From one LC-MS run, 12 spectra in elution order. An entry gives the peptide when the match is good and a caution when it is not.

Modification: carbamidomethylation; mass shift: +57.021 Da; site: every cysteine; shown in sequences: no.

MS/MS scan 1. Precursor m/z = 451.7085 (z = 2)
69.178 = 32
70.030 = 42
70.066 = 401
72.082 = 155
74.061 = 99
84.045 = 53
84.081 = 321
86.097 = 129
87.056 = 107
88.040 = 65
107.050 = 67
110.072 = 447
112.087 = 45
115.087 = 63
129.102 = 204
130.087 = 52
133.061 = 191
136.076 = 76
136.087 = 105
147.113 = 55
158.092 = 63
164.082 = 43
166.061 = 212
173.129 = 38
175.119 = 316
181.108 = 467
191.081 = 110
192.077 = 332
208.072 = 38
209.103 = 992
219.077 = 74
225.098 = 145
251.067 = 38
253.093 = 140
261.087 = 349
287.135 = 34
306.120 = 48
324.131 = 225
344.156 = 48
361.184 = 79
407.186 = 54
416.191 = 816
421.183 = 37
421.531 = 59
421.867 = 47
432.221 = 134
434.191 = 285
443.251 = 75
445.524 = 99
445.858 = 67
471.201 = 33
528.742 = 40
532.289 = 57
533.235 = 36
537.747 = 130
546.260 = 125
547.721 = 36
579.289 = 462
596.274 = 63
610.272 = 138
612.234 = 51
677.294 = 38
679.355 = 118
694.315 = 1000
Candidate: AHDGFAER
Estimated confidence: 85%
Other contenders: other [15%]
Mods: none
Elemental formula: C38H55N13O13
Share of listed intensity explained: 53%
Observed mass: 901.402 Da
Assignments: 175.12 y1, 579.29 y5, 694.32 y6, 416.19 y7 2+, 209.10 b2, 324.13 b3, 191.08 b4 2+, 158.09 y1-NH3, 287.14 y2-NH3, 677.29 y6-NH3, 407.19 y7-H2O 2+, 306.12 b3-H2O, 181.11 a2, 225.10 internal-HD-CO, 253.09 internal-HD, 84.05 imm. E-H2O, 88.04 imm. D, 110.07 imm. H, 112.09 imm. R-NH3

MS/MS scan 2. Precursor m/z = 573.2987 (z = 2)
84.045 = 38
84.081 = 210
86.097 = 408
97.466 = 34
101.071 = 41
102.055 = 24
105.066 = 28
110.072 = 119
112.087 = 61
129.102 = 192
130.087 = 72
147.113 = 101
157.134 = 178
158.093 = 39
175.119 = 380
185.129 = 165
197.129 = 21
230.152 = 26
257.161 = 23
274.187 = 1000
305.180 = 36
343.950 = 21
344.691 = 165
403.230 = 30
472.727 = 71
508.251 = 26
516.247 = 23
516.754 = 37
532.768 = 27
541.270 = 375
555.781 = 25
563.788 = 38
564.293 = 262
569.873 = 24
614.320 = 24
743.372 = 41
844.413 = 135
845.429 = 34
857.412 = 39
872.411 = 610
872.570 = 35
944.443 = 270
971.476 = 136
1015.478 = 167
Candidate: IASGEREEVR
Estimated confidence: 95%
Mods: none
Elemental formula: C46H80N16O18
Share of listed intensity explained: 75%
Observed mass: 1144.583 Da
Assignments: 175.12 y1, 274.19 y2, 403.23 y3, 344.69 y5 2+, 516.75 y9 2+, 185.13 b2, 614.32 b6, 743.37 b7, 872.41 b8, 971.48 b9, 158.09 y1-NH3, 257.16 y2-NH3, 857.41 y7-NH3, 944.44 y8-NH3, 472.73 y8-NH3 2+, 1015.48 y9-NH3, 508.25 y9-NH3 2+, 157.13 a2, 844.41 a8, 564.29 prec-H2O 2+, 84.05 imm. E-H2O, 86.10 imm. L/I, 102.06 imm. E, 112.09 imm. R-NH3

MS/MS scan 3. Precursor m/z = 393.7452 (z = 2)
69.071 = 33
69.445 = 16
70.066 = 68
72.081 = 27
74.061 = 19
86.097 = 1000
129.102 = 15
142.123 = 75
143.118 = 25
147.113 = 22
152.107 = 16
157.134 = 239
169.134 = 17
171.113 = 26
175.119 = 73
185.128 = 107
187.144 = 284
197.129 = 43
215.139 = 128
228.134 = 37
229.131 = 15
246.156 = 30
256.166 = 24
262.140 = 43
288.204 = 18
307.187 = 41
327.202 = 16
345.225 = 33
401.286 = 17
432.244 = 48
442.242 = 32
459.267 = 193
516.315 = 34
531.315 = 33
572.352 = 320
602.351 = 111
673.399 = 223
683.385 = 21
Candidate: ITINVAR
Estimated confidence: 98%
Mods: none
Elemental formula: C34H63N11O10
Share of listed intensity explained: 72%
Observed mass: 785.476 Da
Assignments: 175.12 y1, 246.16 y2, 345.23 y3, 459.27 y4, 572.35 y5, 673.40 y6, 215.14 b2, 229.13 y2-NH3, 442.24 y4-NH3, 197.13 b2-H2O, 187.14 a2, 143.12 internal-VA-CO, 171.11 internal-VA, 228.13 internal-IN, 327.20 internal-INV, 72.08 imm. V, 74.06 imm. T, 86.10 imm. L/I

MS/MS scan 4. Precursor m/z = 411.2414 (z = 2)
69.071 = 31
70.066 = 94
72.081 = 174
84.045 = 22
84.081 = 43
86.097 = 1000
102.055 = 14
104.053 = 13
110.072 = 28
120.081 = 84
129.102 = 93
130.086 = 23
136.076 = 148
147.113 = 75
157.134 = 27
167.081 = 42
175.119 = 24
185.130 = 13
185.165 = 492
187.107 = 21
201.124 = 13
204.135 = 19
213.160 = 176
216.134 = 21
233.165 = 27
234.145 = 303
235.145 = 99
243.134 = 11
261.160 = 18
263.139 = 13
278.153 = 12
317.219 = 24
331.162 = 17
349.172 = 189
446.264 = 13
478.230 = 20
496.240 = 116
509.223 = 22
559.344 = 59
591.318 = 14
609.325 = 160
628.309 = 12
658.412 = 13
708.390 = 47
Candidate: YVIELGK
Estimated confidence: 95%
Mods: none
Elemental formula: C39H64N8O11
Share of listed intensity explained: 65%
Observed mass: 820.468 Da
Assignments: 147.11 y1, 204.14 y2, 317.22 y3, 446.26 y4, 559.34 y5, 658.41 y6, 263.14 b2, 129.10 y1-H2O, 130.09 y1-NH3, 187.11 y2-NH3, 235.15 a2, 185.17 internal-VI-CO, 213.16 internal-VI, 243.13 internal-IE, 72.08 imm. V, 84.05 imm. E-H2O, 84.08 imm. K-NH3, 86.10 imm. L/I, 102.06 imm. E, 136.08 imm. Y

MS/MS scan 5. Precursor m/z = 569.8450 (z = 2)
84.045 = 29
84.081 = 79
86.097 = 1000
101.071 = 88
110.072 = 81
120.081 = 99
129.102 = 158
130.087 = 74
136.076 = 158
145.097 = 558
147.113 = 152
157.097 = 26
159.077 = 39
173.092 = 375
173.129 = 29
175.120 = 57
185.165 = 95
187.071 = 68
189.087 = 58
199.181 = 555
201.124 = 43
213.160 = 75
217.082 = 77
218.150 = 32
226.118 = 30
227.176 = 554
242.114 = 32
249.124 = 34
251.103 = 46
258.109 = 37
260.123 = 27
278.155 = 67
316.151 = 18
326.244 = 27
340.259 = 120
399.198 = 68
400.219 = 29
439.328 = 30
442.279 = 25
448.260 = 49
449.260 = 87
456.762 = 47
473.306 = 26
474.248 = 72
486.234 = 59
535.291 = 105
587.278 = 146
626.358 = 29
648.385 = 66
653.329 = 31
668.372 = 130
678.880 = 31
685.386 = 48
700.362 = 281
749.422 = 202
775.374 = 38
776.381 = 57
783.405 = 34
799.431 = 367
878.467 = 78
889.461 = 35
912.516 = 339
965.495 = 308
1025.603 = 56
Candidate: not identified
Observed mass: 1137.675 Da

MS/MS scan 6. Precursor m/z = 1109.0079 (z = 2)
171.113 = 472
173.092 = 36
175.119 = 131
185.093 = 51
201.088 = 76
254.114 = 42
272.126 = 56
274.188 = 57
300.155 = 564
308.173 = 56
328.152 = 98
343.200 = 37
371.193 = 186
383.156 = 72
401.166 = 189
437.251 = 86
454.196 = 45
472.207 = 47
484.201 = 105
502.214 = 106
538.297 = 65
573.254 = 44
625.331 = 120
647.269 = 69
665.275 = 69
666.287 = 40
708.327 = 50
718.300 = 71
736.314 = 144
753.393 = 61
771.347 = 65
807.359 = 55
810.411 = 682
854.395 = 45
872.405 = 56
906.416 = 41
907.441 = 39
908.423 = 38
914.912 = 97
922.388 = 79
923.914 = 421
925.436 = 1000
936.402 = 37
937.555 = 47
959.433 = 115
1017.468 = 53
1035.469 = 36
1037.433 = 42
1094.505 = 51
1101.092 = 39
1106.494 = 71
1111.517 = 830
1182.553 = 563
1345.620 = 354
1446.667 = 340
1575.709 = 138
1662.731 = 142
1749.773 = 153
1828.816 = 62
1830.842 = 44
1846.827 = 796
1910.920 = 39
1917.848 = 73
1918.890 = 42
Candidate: no confident match
Observed mass: 2216.001 Da

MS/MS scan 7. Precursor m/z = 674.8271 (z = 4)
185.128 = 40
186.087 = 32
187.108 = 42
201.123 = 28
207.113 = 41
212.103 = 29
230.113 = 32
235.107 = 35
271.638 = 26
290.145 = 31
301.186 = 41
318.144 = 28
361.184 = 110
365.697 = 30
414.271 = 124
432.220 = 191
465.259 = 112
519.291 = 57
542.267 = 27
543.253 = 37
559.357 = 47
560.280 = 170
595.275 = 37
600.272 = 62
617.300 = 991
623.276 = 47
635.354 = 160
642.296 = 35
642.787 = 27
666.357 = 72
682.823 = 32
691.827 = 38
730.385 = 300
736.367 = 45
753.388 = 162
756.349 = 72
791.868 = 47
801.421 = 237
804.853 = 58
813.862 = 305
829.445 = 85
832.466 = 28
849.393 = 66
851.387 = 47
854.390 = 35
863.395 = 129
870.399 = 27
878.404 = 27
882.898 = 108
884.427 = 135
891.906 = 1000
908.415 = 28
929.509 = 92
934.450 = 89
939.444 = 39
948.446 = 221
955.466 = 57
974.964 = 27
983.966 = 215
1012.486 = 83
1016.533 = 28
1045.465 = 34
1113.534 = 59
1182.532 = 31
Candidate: unidentified
Observed mass: 2695.279 Da
Several fragments fit a peptide of similar m/z: FSTGAMSFGSISR, charge 2, m/z 674.32; its peaks: 235.11 b2, 519.29 y5, 666.36 y6, 753.39 y7, 884.43 y8, 955.47 y9, 1012.49 y10, 1113.53 y11

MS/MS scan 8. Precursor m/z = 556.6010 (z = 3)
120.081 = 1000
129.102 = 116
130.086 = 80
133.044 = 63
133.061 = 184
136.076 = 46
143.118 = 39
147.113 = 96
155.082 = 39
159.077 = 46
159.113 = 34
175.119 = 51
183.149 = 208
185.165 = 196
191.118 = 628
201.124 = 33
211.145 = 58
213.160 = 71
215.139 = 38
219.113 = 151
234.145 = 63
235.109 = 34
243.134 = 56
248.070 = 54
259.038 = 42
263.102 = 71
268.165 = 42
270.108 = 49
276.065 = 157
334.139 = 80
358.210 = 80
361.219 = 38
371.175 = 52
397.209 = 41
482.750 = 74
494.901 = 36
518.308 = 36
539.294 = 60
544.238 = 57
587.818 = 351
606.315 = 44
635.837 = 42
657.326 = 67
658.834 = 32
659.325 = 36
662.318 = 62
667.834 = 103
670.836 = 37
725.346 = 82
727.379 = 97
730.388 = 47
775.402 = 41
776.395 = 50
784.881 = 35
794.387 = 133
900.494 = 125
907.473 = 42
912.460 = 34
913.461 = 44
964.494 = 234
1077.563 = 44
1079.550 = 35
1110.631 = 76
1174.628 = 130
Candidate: no reliable match
Observed mass: 1666.781 Da

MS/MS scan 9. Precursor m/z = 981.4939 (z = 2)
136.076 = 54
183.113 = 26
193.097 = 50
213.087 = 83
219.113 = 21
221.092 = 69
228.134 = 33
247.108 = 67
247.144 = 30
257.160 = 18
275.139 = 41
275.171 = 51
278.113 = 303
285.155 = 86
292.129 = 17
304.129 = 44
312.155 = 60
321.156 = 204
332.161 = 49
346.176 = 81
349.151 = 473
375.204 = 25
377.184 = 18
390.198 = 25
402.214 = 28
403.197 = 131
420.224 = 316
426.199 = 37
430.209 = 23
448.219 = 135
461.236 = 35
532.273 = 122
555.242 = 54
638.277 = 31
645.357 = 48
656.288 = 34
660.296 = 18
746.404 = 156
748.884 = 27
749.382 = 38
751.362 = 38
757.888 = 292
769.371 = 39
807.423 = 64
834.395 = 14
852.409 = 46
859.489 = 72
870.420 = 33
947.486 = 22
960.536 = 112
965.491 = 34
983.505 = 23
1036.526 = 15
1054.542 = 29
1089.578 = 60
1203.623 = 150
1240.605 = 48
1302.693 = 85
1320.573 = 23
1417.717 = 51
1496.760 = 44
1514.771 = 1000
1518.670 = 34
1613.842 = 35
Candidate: unassigned
Observed mass: 1960.973 Da

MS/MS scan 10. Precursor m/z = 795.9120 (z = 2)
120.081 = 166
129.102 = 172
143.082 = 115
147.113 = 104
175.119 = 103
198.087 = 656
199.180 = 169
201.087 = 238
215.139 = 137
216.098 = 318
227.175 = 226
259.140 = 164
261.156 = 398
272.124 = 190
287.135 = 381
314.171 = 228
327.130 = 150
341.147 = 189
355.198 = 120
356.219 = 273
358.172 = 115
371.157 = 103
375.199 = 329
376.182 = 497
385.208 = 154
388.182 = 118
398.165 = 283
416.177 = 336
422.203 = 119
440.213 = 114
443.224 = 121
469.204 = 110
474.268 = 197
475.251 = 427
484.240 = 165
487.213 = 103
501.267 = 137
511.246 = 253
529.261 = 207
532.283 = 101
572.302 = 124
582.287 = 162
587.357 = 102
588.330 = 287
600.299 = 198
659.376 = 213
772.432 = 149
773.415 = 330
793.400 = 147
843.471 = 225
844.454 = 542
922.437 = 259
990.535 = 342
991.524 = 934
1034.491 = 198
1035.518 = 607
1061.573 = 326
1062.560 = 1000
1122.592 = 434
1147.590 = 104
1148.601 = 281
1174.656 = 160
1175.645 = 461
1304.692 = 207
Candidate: GSAAELAFANALVNNK isolated at M+1
Estimated confidence: 90%
Mods: none
Elemental formula: C69H112N20O23
Share of listed intensity explained: 41%
Observed mass: 1589.809 Da (M+1 peak)
Assignments: 147.11 y1, 261.16 y2, 375.20 y3, 474.27 y4, 587.36 y5, 772.43 y7, 843.47 y8, 990.54 y9, 1061.57 y10, 1174.66 y11, 216.10 b3, 287.14 b4, 416.18 b5, 529.26 b6, 600.30 b7, 129.10 y1-H2O, 358.17 y3-NH3, 198.09 b3-H2O, 398.17 b5-H2O, 511.25 b6-H2O, 582.29 b7-H2O, 259.14 a4, 388.18 a5, 501.27 a6, 572.30 a7, 272.12 internal-AAE, 314.17 internal-AEL, 385.21 internal-AAEL, 120.08 imm. F

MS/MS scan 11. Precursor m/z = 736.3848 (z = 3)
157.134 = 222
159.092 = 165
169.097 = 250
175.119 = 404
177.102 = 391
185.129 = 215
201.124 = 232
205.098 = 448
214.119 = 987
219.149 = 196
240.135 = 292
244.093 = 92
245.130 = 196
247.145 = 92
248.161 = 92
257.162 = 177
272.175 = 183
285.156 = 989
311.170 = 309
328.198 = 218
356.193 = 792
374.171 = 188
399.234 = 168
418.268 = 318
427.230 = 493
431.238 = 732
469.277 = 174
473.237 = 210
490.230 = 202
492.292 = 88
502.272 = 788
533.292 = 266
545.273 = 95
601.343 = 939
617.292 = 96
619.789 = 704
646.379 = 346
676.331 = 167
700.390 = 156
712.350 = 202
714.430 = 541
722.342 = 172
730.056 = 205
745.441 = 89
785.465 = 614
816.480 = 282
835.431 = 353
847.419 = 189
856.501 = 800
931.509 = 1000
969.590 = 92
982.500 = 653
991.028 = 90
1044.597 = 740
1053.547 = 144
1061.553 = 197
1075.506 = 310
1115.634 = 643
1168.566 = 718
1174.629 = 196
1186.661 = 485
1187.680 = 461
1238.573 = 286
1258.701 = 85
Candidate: not identified
Observed mass: 2206.133 Da
Several fragments fit a peptide of similar m/z: AAAAAAIDAVIDGITK, charge 2, m/z 735.91; its peaks: 214.12 b3, 248.16 y2, 285.16 b4, 356.19 b5, 418.27 y4, 427.23 b6, 533.29 y5, 646.38 y6, 745.44 y7, 816.48 y8, 931.51 y9, 1044.60 y10, 1115.63 y11, 1186.66 y12

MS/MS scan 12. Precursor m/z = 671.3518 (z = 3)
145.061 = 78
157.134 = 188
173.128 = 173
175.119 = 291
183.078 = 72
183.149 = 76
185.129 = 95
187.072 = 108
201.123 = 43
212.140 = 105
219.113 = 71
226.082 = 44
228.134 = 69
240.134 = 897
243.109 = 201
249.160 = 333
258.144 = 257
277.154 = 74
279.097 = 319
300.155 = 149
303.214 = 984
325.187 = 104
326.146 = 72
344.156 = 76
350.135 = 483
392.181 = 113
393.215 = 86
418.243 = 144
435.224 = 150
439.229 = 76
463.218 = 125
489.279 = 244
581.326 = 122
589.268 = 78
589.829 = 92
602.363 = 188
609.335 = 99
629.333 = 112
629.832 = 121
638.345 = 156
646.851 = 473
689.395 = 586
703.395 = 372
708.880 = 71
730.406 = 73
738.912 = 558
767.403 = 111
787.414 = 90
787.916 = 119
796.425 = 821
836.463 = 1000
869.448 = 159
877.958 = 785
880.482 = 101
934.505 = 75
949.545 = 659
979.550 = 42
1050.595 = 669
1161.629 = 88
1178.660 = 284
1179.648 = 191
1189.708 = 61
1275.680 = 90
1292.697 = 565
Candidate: not identified
Observed mass: 2011.034 Da

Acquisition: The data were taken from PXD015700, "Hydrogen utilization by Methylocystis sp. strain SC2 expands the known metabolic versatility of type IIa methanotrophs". The sample is from Methylocystis hydrogenophila. Experimental condition: strain: SC2; material: cells. Digestion: trypsin. The peptides were measured on Q Exactive.